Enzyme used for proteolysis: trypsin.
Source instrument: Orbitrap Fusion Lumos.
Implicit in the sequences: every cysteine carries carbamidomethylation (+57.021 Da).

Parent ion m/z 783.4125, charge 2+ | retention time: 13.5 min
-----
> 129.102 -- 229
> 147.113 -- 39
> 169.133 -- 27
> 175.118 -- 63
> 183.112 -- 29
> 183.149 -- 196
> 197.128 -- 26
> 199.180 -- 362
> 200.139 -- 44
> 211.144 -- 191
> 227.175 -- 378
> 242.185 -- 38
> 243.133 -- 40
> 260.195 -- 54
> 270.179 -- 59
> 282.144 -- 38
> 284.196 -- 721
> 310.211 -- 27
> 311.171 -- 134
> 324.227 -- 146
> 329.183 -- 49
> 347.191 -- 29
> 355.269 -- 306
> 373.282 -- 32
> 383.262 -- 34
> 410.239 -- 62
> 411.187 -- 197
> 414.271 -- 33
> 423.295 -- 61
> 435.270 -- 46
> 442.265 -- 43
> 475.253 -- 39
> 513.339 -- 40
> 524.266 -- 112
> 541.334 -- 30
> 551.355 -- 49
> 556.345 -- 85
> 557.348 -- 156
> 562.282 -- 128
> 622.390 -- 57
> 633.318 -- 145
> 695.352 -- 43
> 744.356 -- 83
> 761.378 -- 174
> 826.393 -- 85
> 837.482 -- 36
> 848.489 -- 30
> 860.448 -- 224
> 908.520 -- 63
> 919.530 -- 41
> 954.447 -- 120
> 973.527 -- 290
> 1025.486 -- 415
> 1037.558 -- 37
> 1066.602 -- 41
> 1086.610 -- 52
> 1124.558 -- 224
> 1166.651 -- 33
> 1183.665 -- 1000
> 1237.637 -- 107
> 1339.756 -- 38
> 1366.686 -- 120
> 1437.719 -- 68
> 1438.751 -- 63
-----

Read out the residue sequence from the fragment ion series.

A neutral mass of 1564.810 Da follows from the precursor at m/z 783.4125 with charge 2+.

y-ion ladder, read starting at the C-terminus, from H2O plus a proton (19.018):
y1 175.118: +156.100 = R
y3 435.270: +260.152 = a mass that would fit F + L/I
y5 695.352: +260.082 = a mass that would fit E + M
y6 826.393: +131.041 = M
y7 954.447: +128.054 = Q
y8 1025.486: +71.039 = A
y9 1124.558: +99.072 = V
y10 1237.637: +113.079 = L/I
y11 1366.686: +129.049 = E
y12 1437.719: +71.033 = A
Gap from the last y ion to MH+: 128.10 = K

Beginning at a proton (1.007), read the b ions from the N-terminus:
b2 200.139: +199.132 = a mass that would fit A + K
b3 329.183: +129.044 = E
b4 442.265: +113.082 = L/I
b5 541.334: +99.069 = V

Result: KAELVAQM<gap 260.082><gap 260.152>R, incomplete where a mass is shown. Mass does not tell L from I, so L stands for either.

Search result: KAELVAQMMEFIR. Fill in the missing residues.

260.082 = ME (calculated 260.083)
260.152 = FI (calculated 260.152)
The whole peptide comes to 1564.811 Da, against 1564.810 measured.

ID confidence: 99%
Matched peaks:
- y1, 175.12
- y3, 435.27
- y5, 695.35
- y6, 826.39
- y7, 954.45
- y8, 1025.49
- y9, 1124.56
- y10, 1237.64
- y11, 1366.69
- y12, 1437.72
- b2, 200.14
- b3, 329.18
- b4, 442.27
- b5, 541.33
- b2-NH3, 183.11
- b3-H2O, 311.17
- a4, 414.27
- a5, 513.34
- int. LVA, 284.20